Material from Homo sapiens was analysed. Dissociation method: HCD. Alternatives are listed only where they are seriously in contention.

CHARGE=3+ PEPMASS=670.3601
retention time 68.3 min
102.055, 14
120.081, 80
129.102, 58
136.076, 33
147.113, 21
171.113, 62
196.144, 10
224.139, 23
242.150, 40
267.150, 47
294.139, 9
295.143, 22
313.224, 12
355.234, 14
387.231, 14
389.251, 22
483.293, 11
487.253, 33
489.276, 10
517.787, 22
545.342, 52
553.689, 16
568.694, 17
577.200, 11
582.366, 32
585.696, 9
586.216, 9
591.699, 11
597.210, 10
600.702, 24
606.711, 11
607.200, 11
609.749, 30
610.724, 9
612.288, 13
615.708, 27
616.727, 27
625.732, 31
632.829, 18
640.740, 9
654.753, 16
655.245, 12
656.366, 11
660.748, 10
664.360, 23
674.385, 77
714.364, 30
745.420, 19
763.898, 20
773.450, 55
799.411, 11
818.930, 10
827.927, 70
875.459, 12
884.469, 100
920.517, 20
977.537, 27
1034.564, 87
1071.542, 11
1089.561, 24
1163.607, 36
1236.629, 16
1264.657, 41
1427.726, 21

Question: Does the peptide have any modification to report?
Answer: Yes, record acetylation on the N-terminus.

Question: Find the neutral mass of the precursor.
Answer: 2008.058 Da; that is (m/z − 1.00728) times 3.

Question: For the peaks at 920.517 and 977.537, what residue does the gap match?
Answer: The distance between the peaks is 57.020, which fits the residue mass of glycine (G), 57.021.

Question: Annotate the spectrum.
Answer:
* 147.113 = y(1) +K
* 389.251 = y(3) +NK
* 545.342 = y(5) +GV
* 674.385 = y(6) +E
* 773.450 = y(7) +V
* 387.231 = y(7)(2+)
* 920.517 = y(8) +F
* 977.537 = y(9) +G
* 489.276 = y(9)(2+)
* 1034.564 = y(10) +G
* 517.787 = y(10)(2+)
* 1163.607 = y(11) +E
* 1264.657 = y(12) +T
* 632.829 = y(12)(2+)
* 1427.726 = y(13) +Y
* 714.364 = y(13)(2+)
* 763.898 = y(14)(2+) +V
* 799.411 = y(15)(2+) +A
* 827.927 = y(16)(2+) +G
* 884.469 = y(17)(2+) +L
* 242.150 = b(2) +[+42.0106]-AK
* 355.234 = b(3) +L
* 483.293 = b(5) +GA
* 582.366 = b(6) +V
* 745.420 = b(7) +Y
* 1089.561 = b(11)
* 1236.629 = b(12) +F
* 129.102 = y(1)-H2O
* 875.459 = y(17)-H2O(2+)
* 224.139 = b(2)-H2O
* 1071.542 = b(11)-H2O
* 664.360 = p-H2O(3+)
* 171.113 = LG internal
* 102.055 = E immonium
* 120.081 = F immonium
* 136.076 = Y immonium

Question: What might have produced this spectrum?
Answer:
#1 [+42.0106]-AKLGAVYTEGGFVEGVNKK | high, 99%

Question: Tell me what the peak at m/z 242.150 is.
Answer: You are looking at b(2) at m/z 242.150, which corresponds to the first 2 residues (AK), charge 1+.